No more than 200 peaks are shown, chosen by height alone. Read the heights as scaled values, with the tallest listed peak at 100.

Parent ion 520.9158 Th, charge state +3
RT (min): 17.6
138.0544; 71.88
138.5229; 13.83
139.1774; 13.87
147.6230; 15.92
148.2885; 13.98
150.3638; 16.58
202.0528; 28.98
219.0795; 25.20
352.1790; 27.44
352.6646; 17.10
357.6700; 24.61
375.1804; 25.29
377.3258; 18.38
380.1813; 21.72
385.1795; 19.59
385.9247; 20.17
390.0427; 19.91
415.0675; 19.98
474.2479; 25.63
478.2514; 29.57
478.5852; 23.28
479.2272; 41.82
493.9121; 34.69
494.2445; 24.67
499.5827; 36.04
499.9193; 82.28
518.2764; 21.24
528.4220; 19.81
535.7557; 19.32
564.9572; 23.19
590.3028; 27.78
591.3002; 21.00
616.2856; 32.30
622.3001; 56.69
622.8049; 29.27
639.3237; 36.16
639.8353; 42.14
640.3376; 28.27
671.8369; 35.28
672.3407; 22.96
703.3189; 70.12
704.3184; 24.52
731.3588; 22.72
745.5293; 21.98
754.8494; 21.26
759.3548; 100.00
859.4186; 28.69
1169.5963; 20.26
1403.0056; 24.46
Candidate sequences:
  RAM[Oxidation]VGNNVSHAM[Oxidation]NK 0.90
Mods: oxidation on M3 and oxidation on M12
Theoretical neutral mass: 1559.7297 Da
Explained intensity: 31%
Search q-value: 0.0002
Source protein: Large ribosomal subunit protein bL28 (rpmB, A5F9Z1)
Order not fixed by the main ion series: R1-M3, G5-N7, A11-K14
Ion assignments:
| m/z | ion |
|---|---|
| 375.1804 | b3 |
| 380.1813 | b7²⁺ |
| 385.1795 | internal-VGNN |
| 474.2479 | b4 |
| 479.2272 | y4 |
| 499.5827 | parent-CH4SO³⁺ |
| 616.2856 | y5 |
| 639.3237 | y6-CH4SO |
| 703.3189 | y6 |
| 704.3184 | y6 isotope |
| 731.3588 | a7 |
| 759.3548 | b7 |

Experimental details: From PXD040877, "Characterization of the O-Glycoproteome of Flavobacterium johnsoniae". Organism: Flavobacterium johnsoniae UW101. Protein digestion was performed with trypsin. Acquired on Orbitrap Fusion Lumos.